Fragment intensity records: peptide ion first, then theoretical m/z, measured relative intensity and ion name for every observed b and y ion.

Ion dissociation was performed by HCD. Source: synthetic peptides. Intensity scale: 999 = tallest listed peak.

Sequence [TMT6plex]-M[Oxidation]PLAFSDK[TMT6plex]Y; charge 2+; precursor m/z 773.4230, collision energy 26
377.206(430) b1;
539.339(519) y2;
585.324(70) y8(2+);
587.342(60) b3;
654.366(40) y3;
658.380(60) b4;
682.886(120) b8(2+);
805.448(40) b5;
888.466(140) y5;
959.504(140) y6;
1007.507(260) b7;
1072.588(40) y7;
1169.640(999) y8

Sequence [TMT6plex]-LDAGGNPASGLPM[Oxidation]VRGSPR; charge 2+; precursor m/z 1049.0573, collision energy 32
175.119(171) y1;
272.172(257) y2;
343.254(285) b1;
359.204(57) y3;
416.225(285) y4;
458.281(999) b2;
529.318(228) b3;
572.326(57) y5;
586.340(143) b4;
643.361(228) b5;
671.395(86) y6;
757.404(799) b6;
820.420(314) y17(2+);
854.457(86) b7;
915.483(29) y8;
925.494(171) b8;
1012.526(143) b9;
1028.567(57) y9;
1069.548(228) b10;
1182.632(400) b11

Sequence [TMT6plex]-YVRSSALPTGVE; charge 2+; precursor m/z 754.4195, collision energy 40
148.060(629) y1;
247.129(270) y2;
304.150(70) y3;
393.234(120) b1;
405.198(80) y4;
447.256(440) b6(2+);
492.302(160) b2;
502.251(480) y5;
503.798(609) b7(2+);
552.324(420) b8(2+);
602.848(390) b9(2+);
615.335(40) y6;
631.359(999) b10(2+);
648.403(90) b3;
680.893(120) b11(2+);
822.467(150) b5;
893.504(490) b6;
1006.588(480) b7;
1204.689(40) b9;
1261.710(160) b10

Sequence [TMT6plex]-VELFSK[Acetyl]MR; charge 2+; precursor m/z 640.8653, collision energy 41
175.119(999) y1;
306.159(90) y2;
329.239(390) b1;
458.281(749) b2;
476.265(80) y3;
488.289(20) b6(2+);
563.297(140) y4;
571.365(549) b3;
710.365(130) y5;
718.434(400) b4;
805.466(310) b5;
952.492(270) y7;
975.571(80) b6

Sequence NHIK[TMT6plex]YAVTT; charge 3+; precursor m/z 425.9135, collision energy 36
120.066(679) y1;
221.113(240) y2;
252.109(999) b2;
361.729(619) b4(2+);
365.193(240) b3;
443.261(310) b5(2+);
456.274(80) y6(2+);
478.779(300) b6(2+);
528.314(50) b7(2+)

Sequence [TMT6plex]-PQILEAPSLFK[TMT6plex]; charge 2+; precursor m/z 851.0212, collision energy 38
327.223(30) b1;
376.276(779) y1;
455.282(999) b2;
523.344(420) y2;
568.366(619) b3;
636.428(110) y3;
681.450(360) b4;
723.460(60) y4;
810.492(619) b5;
820.513(699) y5;
881.529(410) b6;
891.550(280) y6;
978.582(20) b7;
1020.593(140) y7;
1065.614(50) b8;
1133.677(150) y8;
1178.698(40) b9;
1246.761(40) y9;
1325.767(20) b10

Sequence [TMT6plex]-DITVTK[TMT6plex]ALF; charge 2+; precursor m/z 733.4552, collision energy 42
345.197(999) b1;
458.281(380) b2;
558.855(440) b6(2+);
559.329(649) b3;
594.374(410) b7(2+);
650.916(140) b8(2+);
658.397(420) b4;
707.465(110) y4;
759.445(260) b5;
808.513(220) y5;
907.581(160) y6;
1008.629(180) y7;
1121.713(100) y8

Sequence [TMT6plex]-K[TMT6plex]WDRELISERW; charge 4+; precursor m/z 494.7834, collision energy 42
205.097(120) y1;
294.218(230) b1(2+);
348.883(270) b4(3+);
361.198(290) y2;
387.257(160) b2(2+);
391.898(180) b5(3+);
429.592(120) b6(3+);
444.771(999) b3(2+);
467.287(80) b7(3+);
490.241(40) y3;
496.298(180) b8(3+);
522.821(30) b4(2+);
539.312(360) b9(3+);
544.796(190) y8(2+);
577.273(709) y4;
587.343(90) b5(2+);
587.428(30) b1;
602.309(140) y9(2+);
643.885(70) b6(2+);
690.357(290) y5;
695.349(30) y10(2+);
700.427(70) b7(2+);
743.943(50) b8(2+);
803.441(150) y6;
808.464(30) b9(2+);
888.534(30) b3;
932.484(70) y7

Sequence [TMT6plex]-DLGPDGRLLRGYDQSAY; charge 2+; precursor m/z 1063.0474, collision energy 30
345.197(80) b1;
458.281(30) b2;
468.209(10) y4;
515.303(20) b3;
661.891(50) b10(2+);
690.401(10) b11(2+);
699.860(220) y12(2+);
727.382(400) b5;
771.933(10) b12(2+);
805.900(20) y14(2+);
829.447(779) b13(2+);
834.410(40) y15(2+);
890.952(999) y16(2+);
893.476(30) b14(2+);
936.992(10) b15(2+);
940.505(20) b7;
972.510(70) b16(2+);
1072.506(10) y9;
1185.590(10) y10;
1398.712(150) y12

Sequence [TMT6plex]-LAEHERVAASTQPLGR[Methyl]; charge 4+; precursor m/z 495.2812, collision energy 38
189.135(110) y1;
228.650(160) y4(2+);
246.156(170) y2;
322.517(50) b6(3+);
340.700(30) b4(2+);
343.254(40) b1;
355.540(30) b7(3+);
359.240(210) y3;
379.219(80) b8(3+);
402.898(90) b9(3+);
414.291(30) b2;
431.909(30) b10(3+);
456.293(999) y4;
483.272(70) b6(2+);
532.806(60) b7(2+);
543.334(80) b3;
568.325(250) b8(2+);
584.352(20) y5;
585.341(10) y11(2+);
603.843(350) b9(2+);
647.359(260) b10(2+);
680.393(40) b4;
685.399(30) y6;
697.883(110) b11(2+);
761.912(50) b12(2+);
809.435(20) b5